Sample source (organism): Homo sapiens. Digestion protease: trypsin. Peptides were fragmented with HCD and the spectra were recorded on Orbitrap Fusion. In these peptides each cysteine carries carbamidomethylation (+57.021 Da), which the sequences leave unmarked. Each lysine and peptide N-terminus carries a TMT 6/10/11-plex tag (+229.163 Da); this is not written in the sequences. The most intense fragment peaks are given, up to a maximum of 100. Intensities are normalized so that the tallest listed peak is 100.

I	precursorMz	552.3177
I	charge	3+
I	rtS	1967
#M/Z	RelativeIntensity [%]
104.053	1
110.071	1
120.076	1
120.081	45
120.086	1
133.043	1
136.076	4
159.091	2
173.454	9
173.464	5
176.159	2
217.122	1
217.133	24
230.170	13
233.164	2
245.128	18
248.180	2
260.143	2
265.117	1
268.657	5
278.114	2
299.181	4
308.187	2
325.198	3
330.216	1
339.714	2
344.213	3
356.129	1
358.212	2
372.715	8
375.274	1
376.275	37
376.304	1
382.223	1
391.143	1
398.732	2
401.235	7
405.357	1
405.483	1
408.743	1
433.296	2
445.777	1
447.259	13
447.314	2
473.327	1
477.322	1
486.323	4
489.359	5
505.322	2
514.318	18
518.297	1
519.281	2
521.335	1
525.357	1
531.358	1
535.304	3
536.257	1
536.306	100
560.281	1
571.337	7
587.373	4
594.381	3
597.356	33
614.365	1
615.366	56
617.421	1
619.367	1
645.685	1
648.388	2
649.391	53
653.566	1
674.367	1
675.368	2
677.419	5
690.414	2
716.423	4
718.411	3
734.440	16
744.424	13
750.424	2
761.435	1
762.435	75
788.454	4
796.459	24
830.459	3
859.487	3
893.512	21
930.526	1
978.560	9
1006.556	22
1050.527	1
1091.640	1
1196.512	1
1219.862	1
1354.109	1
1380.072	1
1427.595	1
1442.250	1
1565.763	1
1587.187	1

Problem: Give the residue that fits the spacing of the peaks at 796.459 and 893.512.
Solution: Gap 97.053: proline (P), residue mass 97.053.

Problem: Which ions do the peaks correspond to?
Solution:
mz,ion
120.081,immonium F
133.043,immonium C(cam)
217.133,internal-FP-CO
230.170,whole tag
245.128,internal-FP
260.143,y2-NH3 2+
268.657,y2 2+
325.198,y3 2+
344.213,b1
358.212,internal-PFI
376.275,y1
398.732,y4 2+
401.235,b2
447.259,y5 2+
486.323,a3
514.318,b3
518.297,y2-H2O
519.281,y2-NH3
536.306,y2
587.373,a4
597.356,b4-H2O
615.366,b4
649.391,y3
734.440,a5
744.424,b5-H2O
762.435,b5
796.459,y4
859.487,b6
893.512,y5
978.560,a7
1006.556,b7

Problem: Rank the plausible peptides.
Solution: NGLTFPFICK, probability 99%

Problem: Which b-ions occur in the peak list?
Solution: b1, b2, b3, b4, b5, b6 and b7.

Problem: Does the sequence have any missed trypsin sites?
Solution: There are none.